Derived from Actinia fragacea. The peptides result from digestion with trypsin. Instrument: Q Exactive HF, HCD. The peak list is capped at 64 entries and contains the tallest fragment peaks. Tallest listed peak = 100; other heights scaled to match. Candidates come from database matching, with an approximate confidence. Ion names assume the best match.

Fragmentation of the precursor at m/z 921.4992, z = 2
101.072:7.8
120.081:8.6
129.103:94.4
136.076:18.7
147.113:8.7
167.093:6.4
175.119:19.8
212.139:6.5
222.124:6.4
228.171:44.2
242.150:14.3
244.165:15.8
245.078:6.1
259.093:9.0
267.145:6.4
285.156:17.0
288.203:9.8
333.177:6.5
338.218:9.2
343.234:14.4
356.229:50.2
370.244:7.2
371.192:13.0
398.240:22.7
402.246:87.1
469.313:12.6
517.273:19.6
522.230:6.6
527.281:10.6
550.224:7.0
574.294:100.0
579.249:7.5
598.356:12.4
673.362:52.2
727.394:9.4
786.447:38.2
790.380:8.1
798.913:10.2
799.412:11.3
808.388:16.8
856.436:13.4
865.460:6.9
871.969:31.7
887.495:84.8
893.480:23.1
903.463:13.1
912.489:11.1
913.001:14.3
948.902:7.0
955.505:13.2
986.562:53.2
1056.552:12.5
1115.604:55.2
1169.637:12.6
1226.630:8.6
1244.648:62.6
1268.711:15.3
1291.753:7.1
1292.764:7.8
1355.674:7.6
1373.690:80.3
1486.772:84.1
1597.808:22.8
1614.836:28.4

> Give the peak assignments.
{"175.12": "y1 +R", "288.20": "y2 +L", "402.25": "y3 +N", "517.27": "y4 +N(deam)", "574.29": "y5 +G", "673.36": "y6 +V", "786.45": "y7 +L", "887.50": "y8 +T", "986.56": "y9 +V", "1115.60": "y10 +E", "1244.65": "y11 +E", "1373.69": "y12 +E", "1486.77": "y13 +L", "1614.84": "y14 +Q", "871.97": "y15^2+ +K", "228.17": "b2 +VK", "356.23": "b3 +Q", "469.31": "b4 +L", "598.36": "b5 +E", "727.39": "b6 +E", "856.44": "b7 +E", "955.51": "b8 +V", "1056.55": "b9 +T", "1169.64": "b10 +L", "1268.71": "b11 +V", "1226.63": "y11-18", "1355.67": "y12-18", "1597.81": "y14-17", "798.91": "y14-18^2+", "799.41": "y14-17^2+", "338.22": "b3-18", "912.49": "p-18^2+", "242.15": "int(QL)", "259.09": "int(EE)", "370.24": "int(KQL)", "371.19": "int(QLE)", "101.07": "imm. Q"}

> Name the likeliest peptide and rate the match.
VKQLEEEVTLVGN(deam)NLR
Chance of being right: 0.90
Lower-ranked matches: none

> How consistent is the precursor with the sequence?
The calculated m/z comes out at 921.5020, for an error of -3.0 ppm.